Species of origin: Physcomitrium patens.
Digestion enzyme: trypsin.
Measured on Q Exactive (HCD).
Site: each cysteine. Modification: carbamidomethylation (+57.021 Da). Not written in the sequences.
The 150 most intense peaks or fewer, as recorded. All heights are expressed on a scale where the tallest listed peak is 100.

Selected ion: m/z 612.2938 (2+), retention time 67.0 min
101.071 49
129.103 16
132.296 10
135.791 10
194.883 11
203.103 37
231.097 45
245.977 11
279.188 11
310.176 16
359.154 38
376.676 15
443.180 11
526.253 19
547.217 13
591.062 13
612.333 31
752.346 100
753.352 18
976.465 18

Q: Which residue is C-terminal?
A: Residue: lysine (K).

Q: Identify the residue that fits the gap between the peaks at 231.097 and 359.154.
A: Measured gap 128.057 versus residue mass 128.059: a match to glutamine (Q).

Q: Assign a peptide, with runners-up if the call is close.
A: TEQIPESEYK (secure)

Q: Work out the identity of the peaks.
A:
752.346	y6+
101.071	Q immonium
231.097	b2+
359.154	b3+
203.103	a2+
526.253	y4+
976.465	y8-NH3+
753.352	y6+ iso1
129.103	y1-H2O+
310.176	y2+
376.676	y6++

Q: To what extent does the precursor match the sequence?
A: Since the calculated m/z is 612.2932, the error works out to +1.1 ppm.

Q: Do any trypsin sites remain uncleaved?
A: Zero.

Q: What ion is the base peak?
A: Identity of m/z 752.346: y6+ - the last 6 residues (PESEYK), charge 1+.